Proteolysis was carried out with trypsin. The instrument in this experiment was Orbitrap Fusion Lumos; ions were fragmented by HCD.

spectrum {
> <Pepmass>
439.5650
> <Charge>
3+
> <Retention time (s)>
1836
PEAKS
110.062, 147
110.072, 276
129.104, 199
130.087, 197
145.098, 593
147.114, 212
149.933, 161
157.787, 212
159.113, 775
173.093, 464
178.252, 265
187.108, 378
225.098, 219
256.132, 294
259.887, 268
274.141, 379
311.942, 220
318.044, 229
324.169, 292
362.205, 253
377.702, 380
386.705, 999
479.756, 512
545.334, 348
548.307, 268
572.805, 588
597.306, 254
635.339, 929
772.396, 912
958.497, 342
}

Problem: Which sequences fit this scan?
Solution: ATSVSVHSSVSQK
Posterior probability: 99%
Other candidates: none in contention

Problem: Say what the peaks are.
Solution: Imm-H (110.072); y1-H2O (129.104); y1-NH3 (130.087); a2 (145.098); y1 (147.114); internal SV-CO (159.113); b2 (173.093); internal SV (187.108); internal HS (225.098); internal SVS-H2O (256.132); internal SVS (274.141); internal SVH (324.169); y3 (362.205); y7-H2O++ (377.702); y7++ (386.705); y9++ (479.756); y5 (548.307); y11++ (572.805); y6 (635.339); y7 (772.396); y9 (958.497)

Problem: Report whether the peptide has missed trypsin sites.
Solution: No site was missed.

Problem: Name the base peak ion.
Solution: m/z 386.705 is labelled y7++, which refers to the last 7 residues (HSSVSQK), charge 2+.